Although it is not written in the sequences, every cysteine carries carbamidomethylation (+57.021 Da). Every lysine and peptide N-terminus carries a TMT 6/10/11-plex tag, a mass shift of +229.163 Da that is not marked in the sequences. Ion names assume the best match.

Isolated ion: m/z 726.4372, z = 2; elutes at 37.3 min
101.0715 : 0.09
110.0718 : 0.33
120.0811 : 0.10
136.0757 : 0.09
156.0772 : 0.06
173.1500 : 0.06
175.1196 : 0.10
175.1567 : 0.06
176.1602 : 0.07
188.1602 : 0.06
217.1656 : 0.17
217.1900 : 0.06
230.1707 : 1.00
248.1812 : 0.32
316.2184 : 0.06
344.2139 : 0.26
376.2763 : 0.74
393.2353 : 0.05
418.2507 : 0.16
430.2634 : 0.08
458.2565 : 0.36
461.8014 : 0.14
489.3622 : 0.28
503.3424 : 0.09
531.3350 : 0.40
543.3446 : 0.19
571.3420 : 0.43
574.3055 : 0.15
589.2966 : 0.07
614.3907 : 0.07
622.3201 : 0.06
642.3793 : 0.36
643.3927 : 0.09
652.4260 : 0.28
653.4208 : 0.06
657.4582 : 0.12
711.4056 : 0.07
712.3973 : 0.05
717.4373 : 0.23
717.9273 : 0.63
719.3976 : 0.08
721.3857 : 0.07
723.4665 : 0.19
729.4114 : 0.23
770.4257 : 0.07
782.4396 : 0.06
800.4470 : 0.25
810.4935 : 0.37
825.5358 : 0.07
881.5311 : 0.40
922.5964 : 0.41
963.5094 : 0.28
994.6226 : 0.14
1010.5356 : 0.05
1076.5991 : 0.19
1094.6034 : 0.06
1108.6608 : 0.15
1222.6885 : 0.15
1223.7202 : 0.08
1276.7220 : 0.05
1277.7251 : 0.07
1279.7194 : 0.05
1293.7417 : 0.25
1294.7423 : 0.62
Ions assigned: 136.0757 -> Y immonium; 230.1707 -> whole tag; 316.2184 -> a1; 344.2139 -> b1; 376.2763 -> y1; 430.2634 -> a2; 458.2565 -> b2; 489.3622 -> y2; 543.3446 -> a3; 571.3420 -> b3; 642.3793 -> b4; 652.4260 -> y3; 711.4056 -> b5-H2O; 717.4373 -> parent-H2O++; 717.9273 -> parent-NH3++; 723.4665 -> y4; 729.4114 -> b5; 782.4396 -> b6-H2O; 800.4470 -> b6; 810.4935 -> y5; 881.5311 -> y6; 963.5094 -> b7; 994.6226 -> y7; 1076.5991 -> b8; 1108.6608 -> y8
Suggested sequence: NNLASAYLK
Probability: 0.99
Could also be: nothing close
Mods: only the fixed ones
Bond coverage: 8 of 8
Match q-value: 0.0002
From protein: Kinesin light chain 3 (Klc3, Q68G30)
Protein positions: 379-387
Residues whose order the peaks leave open: none

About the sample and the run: organism=Rattus norvegicus. Experimental condition: material: adenohypophysis; multiplexed conditions: negative control and GnRH (gonadorelin) treated. Protein digestion was performed with trypsin. Instrument used: Q Exactive HF. Fragmentation used: HCD.